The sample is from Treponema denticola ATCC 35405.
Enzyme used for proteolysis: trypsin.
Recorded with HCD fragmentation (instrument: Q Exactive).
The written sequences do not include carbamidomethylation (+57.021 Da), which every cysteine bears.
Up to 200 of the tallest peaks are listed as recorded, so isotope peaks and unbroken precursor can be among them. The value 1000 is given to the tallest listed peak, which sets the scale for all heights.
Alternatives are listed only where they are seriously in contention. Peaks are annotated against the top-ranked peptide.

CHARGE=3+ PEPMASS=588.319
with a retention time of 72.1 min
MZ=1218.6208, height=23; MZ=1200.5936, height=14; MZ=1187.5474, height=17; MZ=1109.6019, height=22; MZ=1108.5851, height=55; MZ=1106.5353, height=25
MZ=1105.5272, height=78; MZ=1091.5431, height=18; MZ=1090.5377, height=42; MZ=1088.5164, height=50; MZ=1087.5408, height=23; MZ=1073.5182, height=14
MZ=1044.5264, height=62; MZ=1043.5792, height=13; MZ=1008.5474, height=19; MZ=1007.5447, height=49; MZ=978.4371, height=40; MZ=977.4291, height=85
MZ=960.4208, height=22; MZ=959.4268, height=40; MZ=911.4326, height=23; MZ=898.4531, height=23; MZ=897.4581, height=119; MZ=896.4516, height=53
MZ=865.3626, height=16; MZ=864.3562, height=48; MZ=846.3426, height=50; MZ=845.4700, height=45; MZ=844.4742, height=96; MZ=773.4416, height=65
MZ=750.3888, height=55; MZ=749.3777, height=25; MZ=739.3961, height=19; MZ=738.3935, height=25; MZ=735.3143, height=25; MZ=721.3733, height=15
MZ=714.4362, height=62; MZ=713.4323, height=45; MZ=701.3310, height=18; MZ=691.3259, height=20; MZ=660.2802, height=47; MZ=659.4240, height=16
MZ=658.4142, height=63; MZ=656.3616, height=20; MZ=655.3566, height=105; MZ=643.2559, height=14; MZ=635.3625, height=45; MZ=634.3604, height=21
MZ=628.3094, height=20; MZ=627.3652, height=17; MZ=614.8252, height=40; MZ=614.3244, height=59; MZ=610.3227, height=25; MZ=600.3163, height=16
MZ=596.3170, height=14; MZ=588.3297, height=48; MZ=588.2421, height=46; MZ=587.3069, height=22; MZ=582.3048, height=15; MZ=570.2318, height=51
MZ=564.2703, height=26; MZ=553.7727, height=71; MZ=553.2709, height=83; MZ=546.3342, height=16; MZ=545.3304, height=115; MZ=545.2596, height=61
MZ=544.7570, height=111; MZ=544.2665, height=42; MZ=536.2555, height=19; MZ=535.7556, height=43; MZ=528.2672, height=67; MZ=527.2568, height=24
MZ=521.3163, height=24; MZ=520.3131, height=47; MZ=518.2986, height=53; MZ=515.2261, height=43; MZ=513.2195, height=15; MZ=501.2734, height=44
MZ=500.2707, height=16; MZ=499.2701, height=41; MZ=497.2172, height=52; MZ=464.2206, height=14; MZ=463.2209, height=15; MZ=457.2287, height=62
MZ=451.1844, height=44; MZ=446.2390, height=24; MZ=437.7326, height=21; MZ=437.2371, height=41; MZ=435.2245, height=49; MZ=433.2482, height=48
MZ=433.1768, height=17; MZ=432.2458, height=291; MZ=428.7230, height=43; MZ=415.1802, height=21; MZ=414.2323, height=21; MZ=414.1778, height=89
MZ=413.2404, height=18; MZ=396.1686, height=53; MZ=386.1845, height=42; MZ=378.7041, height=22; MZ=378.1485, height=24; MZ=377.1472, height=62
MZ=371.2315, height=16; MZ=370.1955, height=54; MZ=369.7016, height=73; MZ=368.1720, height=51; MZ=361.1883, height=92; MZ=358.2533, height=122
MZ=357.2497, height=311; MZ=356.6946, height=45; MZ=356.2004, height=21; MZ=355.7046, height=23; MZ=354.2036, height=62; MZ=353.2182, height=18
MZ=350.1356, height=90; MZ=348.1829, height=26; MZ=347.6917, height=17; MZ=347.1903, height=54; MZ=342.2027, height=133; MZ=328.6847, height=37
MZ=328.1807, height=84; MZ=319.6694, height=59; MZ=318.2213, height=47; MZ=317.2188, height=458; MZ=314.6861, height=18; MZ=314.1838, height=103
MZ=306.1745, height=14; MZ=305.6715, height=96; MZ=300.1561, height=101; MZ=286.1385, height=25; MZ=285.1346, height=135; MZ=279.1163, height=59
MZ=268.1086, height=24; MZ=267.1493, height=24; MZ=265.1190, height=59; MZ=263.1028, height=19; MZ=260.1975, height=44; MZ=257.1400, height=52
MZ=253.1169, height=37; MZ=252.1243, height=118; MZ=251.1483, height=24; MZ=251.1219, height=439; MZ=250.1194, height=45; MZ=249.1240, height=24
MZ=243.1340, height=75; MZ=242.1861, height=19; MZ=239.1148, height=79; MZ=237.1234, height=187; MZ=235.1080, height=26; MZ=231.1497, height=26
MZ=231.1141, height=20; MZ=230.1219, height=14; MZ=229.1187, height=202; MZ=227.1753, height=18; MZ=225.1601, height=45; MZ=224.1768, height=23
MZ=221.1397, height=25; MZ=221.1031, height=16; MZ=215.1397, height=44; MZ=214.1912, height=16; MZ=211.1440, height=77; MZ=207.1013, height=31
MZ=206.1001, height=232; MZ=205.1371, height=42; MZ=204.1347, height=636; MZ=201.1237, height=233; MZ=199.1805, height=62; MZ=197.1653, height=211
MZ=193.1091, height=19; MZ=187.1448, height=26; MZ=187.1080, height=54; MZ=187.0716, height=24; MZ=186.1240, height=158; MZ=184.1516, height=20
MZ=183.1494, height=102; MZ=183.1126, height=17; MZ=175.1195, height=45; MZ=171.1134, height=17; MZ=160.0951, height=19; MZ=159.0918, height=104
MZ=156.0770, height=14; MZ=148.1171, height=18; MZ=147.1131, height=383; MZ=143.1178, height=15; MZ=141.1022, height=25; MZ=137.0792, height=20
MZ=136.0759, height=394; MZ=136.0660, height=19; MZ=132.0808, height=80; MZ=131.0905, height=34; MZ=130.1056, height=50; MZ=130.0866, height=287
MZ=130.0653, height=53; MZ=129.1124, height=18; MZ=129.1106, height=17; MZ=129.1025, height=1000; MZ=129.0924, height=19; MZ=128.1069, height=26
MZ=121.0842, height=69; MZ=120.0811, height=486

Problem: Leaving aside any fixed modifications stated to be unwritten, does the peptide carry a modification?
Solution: None.

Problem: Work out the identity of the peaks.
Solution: 147.1131 is y1 +K; 204.1347 is y2 +G; 317.2188 is y3 +L; 432.2458 is y4 +D; 545.3304 is y5 +I; 658.4142 is y6 +I; 773.4416 is y7 +D; 844.4742 is y8 +A; 1007.5447 is y9 +Y; 1108.5851 is y10 +T; 242.1861 is b2 +KI; 371.2315 is b3 +E; 518.2986 is b4 +F; 655.3566 is b5 +H; 328.1807 is b5++; 378.7041 is b6++ +T; 1105.5272 is b9 +YAD; 553.2709 is b9++; 1218.6208 is b10 +I; 129.1025 is y1-H2O; 130.0866 is y1-NH3; 186.1240 is y2-H2O; 187.1080 is y2-NH3; 414.2323 is y4-H2O; 614.3244 is y11-H2O++; 224.1768 is b2-H2O; 225.1601 is b2-NH3; 353.2182 is b3-H2O; 354.2036 is b3-NH3; 501.2734 is b4-NH3; 319.6694 is b5-NH3++; 738.3935 is b6-H2O; 369.7016 is b6-H2O++; 370.1955 is b6-NH3++; 1088.5164 is b9-NH3; 544.2665 is b9-H2O++; 544.7570 is b9-NH3++; 214.1912 is a2; 627.3652 is a5; 286.1385 is internal DLG; 300.1561 is internal ADI; 342.2027 is internal DII; 350.1356 is internal YAD; 368.1720 is internal FHT-H2O; 386.1845 is internal FHT; 396.1686 is internal EFH-H2O; 413.2404 is internal ADII; 414.1778 is internal EFH; 451.1844 is internal TYAD; 457.2287 is internal DIID; 463.2209 is internal YADI; 515.2261 is internal EFHT; 120.0811 is immonium F; 136.0759 is immonium Y; 121.0842 is immonium F M+1; 131.0905 is y1-NH3 M+1; 137.0792 is immonium Y M+1; 148.1171 is y1 M+1; 205.1371 is y2 M+1; 318.2213 is y3 M+1; 328.6847 is b5++ M+1; 415.1802 is internal EFH M+1; 433.2482 is y4 M+1; 545.2596 is b9-NH3++ M+1; 546.3342 is y5 M+1; 553.7727 is b9++ M+1; 614.8252 is y11-H2O++ M+1; 656.3616 is b5 M+1; 739.3961 is b6-H2O M+1; 845.4700 is y8 M+1; 1008.5474 is y9 M+1; 1106.5353 is b9 M+1

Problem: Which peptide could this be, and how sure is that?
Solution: KIEFHTYADIIDLGK [0.99]
Likely interfering peptide: MFFDNYPIK, 2+, precursor 587.79. Ions: 260.1975 is y2; 279.1163 is b2; 357.2497 is y3; 520.3131 is y4; 634.3604 is y5; 896.4516 is y7